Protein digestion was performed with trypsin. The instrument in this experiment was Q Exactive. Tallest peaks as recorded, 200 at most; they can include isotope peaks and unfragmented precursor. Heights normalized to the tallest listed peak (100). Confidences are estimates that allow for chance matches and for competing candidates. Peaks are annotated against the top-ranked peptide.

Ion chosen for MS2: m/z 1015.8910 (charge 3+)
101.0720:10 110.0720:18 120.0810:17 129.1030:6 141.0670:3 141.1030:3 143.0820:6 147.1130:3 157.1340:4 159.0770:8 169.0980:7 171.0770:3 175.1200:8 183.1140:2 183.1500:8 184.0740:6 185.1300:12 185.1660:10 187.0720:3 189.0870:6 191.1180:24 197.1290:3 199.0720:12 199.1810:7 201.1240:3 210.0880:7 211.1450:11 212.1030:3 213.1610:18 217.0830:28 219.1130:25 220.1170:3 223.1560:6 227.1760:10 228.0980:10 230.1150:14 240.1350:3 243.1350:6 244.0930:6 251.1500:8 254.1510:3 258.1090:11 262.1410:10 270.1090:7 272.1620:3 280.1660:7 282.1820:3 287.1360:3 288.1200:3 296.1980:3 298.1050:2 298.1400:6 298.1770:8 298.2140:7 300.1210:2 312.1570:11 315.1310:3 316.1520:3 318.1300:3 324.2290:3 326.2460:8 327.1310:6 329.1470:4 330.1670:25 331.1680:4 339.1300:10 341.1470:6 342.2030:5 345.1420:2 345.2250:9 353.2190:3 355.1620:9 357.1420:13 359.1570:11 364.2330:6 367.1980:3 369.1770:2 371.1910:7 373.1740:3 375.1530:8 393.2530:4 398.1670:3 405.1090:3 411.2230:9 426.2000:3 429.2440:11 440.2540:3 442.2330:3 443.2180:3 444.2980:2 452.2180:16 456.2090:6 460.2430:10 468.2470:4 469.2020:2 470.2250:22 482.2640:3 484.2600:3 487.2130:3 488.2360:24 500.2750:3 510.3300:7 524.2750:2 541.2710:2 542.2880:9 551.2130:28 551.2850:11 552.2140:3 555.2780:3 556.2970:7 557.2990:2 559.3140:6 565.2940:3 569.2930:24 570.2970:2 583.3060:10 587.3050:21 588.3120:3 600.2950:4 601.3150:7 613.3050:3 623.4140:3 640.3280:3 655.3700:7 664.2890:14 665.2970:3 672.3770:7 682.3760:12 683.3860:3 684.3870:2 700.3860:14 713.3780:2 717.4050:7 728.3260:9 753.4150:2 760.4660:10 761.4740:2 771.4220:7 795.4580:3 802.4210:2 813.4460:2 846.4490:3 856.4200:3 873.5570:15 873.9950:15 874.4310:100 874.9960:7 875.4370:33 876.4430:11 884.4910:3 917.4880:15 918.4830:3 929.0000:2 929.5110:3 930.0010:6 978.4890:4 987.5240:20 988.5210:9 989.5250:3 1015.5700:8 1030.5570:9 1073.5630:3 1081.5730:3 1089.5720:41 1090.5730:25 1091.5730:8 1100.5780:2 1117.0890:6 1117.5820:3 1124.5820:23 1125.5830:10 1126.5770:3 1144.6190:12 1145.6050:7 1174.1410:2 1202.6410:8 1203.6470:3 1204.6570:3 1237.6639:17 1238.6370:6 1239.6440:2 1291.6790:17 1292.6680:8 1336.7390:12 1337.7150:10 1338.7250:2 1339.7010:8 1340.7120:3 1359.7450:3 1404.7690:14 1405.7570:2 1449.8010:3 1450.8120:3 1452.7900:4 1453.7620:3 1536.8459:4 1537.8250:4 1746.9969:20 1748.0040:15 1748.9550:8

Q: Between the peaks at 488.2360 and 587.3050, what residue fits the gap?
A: For a gap of 99.0690, the match is valine (V), with residue mass 99.0684.

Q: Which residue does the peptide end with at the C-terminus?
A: K = lysine.

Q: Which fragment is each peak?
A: 101.07: Q immonium | 110.07: H immonium | 129.10: y1-H2O+ | 141.07: b2-H2O+ | 147.11: y1+ | 159.08: b2+ | 228.10: b3-H2O+ | 258.11: internal AAD | 262.14: y2+ | 270.11: internal ADT-H2O | 280.17: internal PLS-H2O | 288.12: internal ADT | 298.18: internal PLS | 298.21: internal ILA | 300.12: internal TSE-H2O | 312.16: internal SEL-H2O | 318.13: internal TSE | 324.23: internal IPL | 326.25: internal LVI | 327.13: internal DTQ-H2O | 330.17: internal SEL | 331.17: internal SEL isotope | 342.20: internal ELV | 345.14: internal DTQ | 357.14: b4-H2O+ | 359.16: internal AADT | 364.23: internal LHI | 371.19: internal LAAD | 373.17: y3-H2O+ | 375.15: b4+ | 405.11: internal C[Carbamidomethyl]ED | 440.25: internal TQPL | 460.24: a5+ | 470.23: b5-H2O+ | 484.26: internal PLLC[Carbamidomethyl] | 488.24: b5+ | 510.33: internal PLSIV | 551.21: y4+ | 552.21: y4+ isotope | 559.31: a6+ | 569.29: b6-H2O+ | 570.30: b6-H2O+ isotope | 587.31: b6+ | 588.31: b6+ isotope | 613.31: internal PLLC[Carbamidomethyl]E | 623.41: internal PLSIVL | 664.29: y5+ | 665.30: y5+ isotope | 682.38: b7-H2O+ | 700.39: b7+ | 728.33: internal PLLC[Carbamidomethyl]ED | 795.46: b8-H2O+ | 856.42: y7-H2O+ | 874.00: y15++ | 874.43: y7+ | 875.44: y7+ isotope | 876.44: y7+ 2nd isotope | 929.51: y16-NH3++ | 987.52: y8+ | 988.52: y8+ isotope | 989.53: y8+ 2nd isotope | 1081.57: y19++ | 1117.09: y20++ | 1117.58: y20++ isotope | 1124.58: y9+ | 1125.58: y9+ isotope | 1126.58: y9+ 2nd isotope | 1237.66: y10+ | 1336.74: y11+ | 1449.80: y12+ | 1450.81: y12+ isotope | 1536.85: y13+ | 1747.00: y15+ | 1748.00: y15+ isotope

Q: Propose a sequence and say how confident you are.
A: GTSELVILAADTQPLSIVLHIPLLC[Carbamidomethyl]EDK
Reliability: confident